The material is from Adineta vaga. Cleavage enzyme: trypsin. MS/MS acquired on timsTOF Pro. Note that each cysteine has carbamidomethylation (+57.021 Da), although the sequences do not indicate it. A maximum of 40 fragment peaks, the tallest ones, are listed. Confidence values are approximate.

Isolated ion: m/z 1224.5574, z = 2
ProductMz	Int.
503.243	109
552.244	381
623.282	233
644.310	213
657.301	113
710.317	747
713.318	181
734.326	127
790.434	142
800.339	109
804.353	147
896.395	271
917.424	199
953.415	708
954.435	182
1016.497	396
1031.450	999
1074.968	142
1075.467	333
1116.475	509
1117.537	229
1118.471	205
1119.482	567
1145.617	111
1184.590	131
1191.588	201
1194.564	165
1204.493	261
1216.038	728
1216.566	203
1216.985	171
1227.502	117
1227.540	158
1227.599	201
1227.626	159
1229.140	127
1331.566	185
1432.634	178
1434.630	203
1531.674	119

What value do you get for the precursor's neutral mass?
From (m/z − 1.00728) × 2 we get 2447.100 Da.

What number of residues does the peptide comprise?
The peptide is 21 residues long.

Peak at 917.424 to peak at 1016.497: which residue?
The step is 99.073; valine (V) has residue mass 99.068 and matches it.

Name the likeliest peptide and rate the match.
1. LVSSPCCIVTSQYGWSATM(+15.99)ER | almost certain

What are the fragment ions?
552.24,y4
623.28,y5
644.31,b6
710.32,y6
804.35,b7
896.40,y7
917.42,b8
953.42,y8
1016.50,b9
1031.45,y17^2
1074.97,y18^2
1075.47,y18^2+i
1116.48,y9
1117.54,b10
1118.47,y19^2
1216.04,precursor-NH3^2
1227.50,y10-NH3
1331.57,y11
1432.63,y12
1531.67,y13